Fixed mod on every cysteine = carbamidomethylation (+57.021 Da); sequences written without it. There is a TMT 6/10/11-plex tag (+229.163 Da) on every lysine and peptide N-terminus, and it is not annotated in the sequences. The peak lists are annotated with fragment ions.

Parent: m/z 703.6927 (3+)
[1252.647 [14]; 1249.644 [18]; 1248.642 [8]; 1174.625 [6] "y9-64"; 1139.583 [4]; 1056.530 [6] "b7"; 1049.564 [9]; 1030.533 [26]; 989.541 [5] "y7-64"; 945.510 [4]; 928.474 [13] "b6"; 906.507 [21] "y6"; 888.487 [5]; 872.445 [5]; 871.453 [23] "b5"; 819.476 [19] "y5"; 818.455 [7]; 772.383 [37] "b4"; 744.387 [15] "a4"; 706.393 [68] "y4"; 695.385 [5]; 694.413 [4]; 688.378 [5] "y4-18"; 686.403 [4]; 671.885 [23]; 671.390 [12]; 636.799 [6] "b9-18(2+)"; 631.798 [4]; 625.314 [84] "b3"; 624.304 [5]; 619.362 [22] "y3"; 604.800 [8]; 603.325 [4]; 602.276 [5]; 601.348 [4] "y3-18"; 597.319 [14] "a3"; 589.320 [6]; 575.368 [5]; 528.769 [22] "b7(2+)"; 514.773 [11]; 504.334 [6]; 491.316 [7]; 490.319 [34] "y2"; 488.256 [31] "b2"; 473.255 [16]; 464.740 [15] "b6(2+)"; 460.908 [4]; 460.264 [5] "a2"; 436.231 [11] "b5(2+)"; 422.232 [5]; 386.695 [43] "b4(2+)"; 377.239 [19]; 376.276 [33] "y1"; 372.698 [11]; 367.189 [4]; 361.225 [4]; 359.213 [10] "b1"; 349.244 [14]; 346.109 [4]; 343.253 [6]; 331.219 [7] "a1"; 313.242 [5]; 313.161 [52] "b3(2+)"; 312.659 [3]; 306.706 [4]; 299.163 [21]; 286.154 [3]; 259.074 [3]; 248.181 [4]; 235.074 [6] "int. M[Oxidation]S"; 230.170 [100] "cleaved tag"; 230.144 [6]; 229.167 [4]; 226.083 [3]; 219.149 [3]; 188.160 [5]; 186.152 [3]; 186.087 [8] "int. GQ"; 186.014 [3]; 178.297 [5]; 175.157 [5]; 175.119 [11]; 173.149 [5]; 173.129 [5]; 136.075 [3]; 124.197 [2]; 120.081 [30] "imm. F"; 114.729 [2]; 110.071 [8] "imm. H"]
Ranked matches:
1) EEHFVGQM[Oxidation]SLSENK 0.99
Calculated mass: 2108.0614 Da
Precursor error: -2.4 ppm
Explained intensity: 65%
Source protein: PDZ domain-containing protein 8 (Pdzd8, B9EJ80)
Position in protein: 820-833
Organism: Mus musculus
Neutral mass: 2108.056 Da
Order not shown by the fragments: none

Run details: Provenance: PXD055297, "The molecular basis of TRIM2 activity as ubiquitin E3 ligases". Species listed for the study: Homo sapiens and Mus musculus. Sample conditions: method: TMT isobaric labelling, high pH reversed-phase fractionation, nanoLC-MS/MS DDA; fraction: fraction 10. Proteolysis: trypsin. Ion dissociation was performed by HCD.